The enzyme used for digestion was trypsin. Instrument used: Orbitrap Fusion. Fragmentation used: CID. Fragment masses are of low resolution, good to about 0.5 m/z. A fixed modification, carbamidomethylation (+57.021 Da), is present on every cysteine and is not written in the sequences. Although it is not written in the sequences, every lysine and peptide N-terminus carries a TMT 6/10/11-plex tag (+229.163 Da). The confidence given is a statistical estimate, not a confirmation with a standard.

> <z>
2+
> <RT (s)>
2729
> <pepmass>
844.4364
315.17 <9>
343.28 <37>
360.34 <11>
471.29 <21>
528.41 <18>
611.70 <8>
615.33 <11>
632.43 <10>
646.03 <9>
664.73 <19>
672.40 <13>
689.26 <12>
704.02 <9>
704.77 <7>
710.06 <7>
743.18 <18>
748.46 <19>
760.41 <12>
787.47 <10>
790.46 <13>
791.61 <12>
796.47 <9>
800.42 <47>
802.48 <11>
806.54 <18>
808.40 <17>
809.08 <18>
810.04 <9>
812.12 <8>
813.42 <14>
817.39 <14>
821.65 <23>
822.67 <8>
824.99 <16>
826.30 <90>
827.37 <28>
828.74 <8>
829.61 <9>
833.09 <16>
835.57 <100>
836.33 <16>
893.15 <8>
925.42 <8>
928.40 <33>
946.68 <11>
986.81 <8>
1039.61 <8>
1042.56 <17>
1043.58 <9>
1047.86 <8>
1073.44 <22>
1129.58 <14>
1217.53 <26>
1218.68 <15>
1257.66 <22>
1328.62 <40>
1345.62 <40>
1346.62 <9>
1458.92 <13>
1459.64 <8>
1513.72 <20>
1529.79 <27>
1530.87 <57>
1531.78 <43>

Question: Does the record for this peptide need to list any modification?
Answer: Negative.

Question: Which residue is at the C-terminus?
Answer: R = arginine.

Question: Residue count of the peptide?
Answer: Its length is 14 residues.

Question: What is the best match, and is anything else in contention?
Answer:
1. LQGSGQQNSQAGQR - very strong

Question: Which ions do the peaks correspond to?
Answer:
- 835.57: p-H2O 2+
- 800.42: b6
- 1345.62: y13
- 1328.62: b11
- 343.28: b1
- 928.40: b7
- 1217.53: y12
- 1257.66: b10
- 1073.44: y10
- 471.29: b2
- 1513.72: b13
- 528.41: b3
- 1042.56: b8
- 1218.68: y12 isotope
- 1129.58: b9
- 672.40: b5
- 760.41: y7
- 615.33: b4
- 315.17: a1
- 1043.58: b8 isotope
- 1346.62: y13 isotope

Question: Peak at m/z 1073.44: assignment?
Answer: The peak at m/z 1073.44 is the ion y10, which here means the last 10 residues (GQQNSQAGQR), charge 1+.

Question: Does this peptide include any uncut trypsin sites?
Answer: Count: 0.